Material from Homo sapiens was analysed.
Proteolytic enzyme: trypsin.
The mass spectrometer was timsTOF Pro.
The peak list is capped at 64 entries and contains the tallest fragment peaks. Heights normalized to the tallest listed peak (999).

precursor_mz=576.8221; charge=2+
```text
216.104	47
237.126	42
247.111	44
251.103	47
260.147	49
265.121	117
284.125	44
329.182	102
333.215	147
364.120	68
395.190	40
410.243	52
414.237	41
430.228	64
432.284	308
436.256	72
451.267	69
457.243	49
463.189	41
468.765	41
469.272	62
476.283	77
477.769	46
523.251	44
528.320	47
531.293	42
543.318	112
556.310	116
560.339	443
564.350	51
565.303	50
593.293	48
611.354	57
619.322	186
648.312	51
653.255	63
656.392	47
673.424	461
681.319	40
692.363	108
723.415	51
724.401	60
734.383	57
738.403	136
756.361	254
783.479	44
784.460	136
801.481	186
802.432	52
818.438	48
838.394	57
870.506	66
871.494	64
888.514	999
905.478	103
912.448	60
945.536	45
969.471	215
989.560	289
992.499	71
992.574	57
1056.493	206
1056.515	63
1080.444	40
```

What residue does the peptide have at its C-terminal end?
K, lysine.

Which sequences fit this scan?
YTSQLQVSVK
Match probability: 99%

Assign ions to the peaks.
a2: 237.126
b2-H2O: 247.111
b2: 265.121
int. SQL: 329.182
y3: 333.215
int. QVSV: 414.237
int. TSQL: 430.228
y4: 432.284
int. SQLQ: 457.243
b4-NH3: 463.189
y5-NH3: 543.318
y5: 560.339
b5: 593.293
y6-NH3: 656.392
y6: 673.424
y7-H2O: 783.479
y7-NH3: 784.460
y7: 801.481
y8-H2O: 870.506
y8-NH3: 871.494
y8: 888.514
y9: 989.560

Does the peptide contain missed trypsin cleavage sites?
No.

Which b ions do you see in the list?
b2 and b5.

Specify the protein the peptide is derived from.
Centrosomal protein of 170 kDa protein B (CEP170B, Q9Y4F5), residues 115 to 124.

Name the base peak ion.
The peak at m/z 888.514 is assigned to y8, which represents the last 8 residues (SQLQVSVK), charge 1+.